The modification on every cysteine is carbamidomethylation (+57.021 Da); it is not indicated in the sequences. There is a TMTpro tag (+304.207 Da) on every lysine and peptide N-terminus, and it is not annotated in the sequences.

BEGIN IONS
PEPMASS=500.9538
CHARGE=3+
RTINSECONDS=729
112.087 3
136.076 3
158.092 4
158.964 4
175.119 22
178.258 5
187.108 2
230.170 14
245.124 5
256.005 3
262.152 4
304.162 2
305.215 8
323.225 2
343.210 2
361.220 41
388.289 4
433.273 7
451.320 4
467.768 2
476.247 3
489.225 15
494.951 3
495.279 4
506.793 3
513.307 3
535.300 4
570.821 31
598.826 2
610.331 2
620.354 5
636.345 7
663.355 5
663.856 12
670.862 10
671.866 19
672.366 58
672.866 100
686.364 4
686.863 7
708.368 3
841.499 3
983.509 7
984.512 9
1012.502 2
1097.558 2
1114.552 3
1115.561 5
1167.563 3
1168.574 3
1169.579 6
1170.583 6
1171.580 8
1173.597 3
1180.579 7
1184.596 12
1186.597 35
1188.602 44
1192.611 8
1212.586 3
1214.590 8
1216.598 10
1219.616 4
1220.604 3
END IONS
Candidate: QCKDVSR
Conf.: 99%
Not ruled out: n/a
Modifications: only the fixed ones | Calculated mass: 1499.8375 Da | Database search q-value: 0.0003 | Source protein: Clathrin light chain B (Cltb, Q6IRU5) | Position in protein: 208-214 | Measured neutral mass: 1499.840 Da
Interpreted peaks: 361.220 = y3 | 570.821 = b4^2 | 175.119 = y1 | 305.215 = whole tag | 433.273 = b1 | 245.124 = y2-NH3 | 620.354 = b5^2 | 158.092 = y1-NH3 | 262.152 = y2 | 495.279 = prec-NH3^3 | 112.087 = immonium R-NH3 | 513.307 = b3^2 | 708.368 = int CKD | 494.951 = prec-H2O^3 | 476.247 = y4 | 343.210 = y3-H2O

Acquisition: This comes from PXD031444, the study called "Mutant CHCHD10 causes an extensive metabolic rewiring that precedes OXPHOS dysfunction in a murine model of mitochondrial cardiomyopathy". The sample was prepared from Mus musculus. Sample details: material: heart. The proteins underwent trypsin digestion. Instrument and fragmentation method: Orbitrap Fusion Lumos, HCD.